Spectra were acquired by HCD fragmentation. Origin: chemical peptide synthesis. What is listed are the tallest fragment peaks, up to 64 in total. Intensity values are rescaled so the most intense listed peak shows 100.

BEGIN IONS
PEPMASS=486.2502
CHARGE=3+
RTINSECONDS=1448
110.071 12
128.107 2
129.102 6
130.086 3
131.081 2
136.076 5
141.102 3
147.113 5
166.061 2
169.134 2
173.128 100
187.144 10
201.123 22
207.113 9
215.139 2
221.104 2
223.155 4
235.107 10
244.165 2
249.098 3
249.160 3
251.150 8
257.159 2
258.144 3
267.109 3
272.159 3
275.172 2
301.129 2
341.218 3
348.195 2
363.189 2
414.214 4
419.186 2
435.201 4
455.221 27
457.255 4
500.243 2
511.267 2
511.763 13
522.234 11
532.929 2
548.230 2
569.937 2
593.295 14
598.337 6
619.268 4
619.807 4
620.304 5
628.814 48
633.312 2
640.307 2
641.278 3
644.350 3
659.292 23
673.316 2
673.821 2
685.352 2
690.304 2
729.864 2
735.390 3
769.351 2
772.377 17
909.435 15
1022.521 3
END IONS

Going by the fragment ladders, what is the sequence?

Precursor at m/z 486.2502 and 3+, hence neutral mass 1455.729 Da.

The y series is read from the C-terminus and starts from water plus a proton (19.018):
y1 147.113: +128.095 = K
y2 275.172: +128.059 = Q
y3 435.201: +160.029 = C(+57.02)
y4 522.234: +87.033 = S
y5 659.292: +137.058 = H
y6 772.377: +113.085 = L/I
y7 909.435: +137.058 = H
y8 1022.521: +113.086 = L/I
Whole peptide (MH+) minus the last y ion: 434.22 = a gap of unknown composition

Series: b; read from: N-terminus; start: a proton (1.007):
b2 201.123: +200.116 = possibly L/I + S, or T + V (order not shown)
b3 272.159: +71.036 = A

Across the two ladders, b 272.159 to the complement of y 1022.521: 163.06 = Y

What the steps support is <gap 200.116>AYLHLHSC[Carbamidomethyl]QK; they leave the rest open. Leu and Ile weigh the same, so both are written L.

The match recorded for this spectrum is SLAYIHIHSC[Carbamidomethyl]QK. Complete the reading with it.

- SL: calculated 200.116, observed 200.116
Whole peptide: calculated 1455.729 Da, measured 1455.729.

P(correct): 99%
Interpreted peaks:
110.071  immonium H
129.102  y1-H2O
130.086  y1-NH3
136.076  immonium Y
147.113  y1
173.128  a2
201.123  b2
207.113  int. AY-CO
223.155  int. IH-CO
235.107  int. AY
244.165  a3
251.150  int. IH
257.159  y2-H2O
258.144  y2-NH3
272.159  b3
275.172  y2
348.195  int. LAY
414.214  int. YIH
435.201  y3
455.221  y7^2+
511.763  y8^2+
522.234  y4
593.295  y9^2+
619.807  y10-H2O^2+
620.304  y10-NH3^2+
628.814  y10^2+
641.278  y5-H2O
659.292  y5
685.352  y11^2+
772.377  y6
909.435  y7
1022.521  y8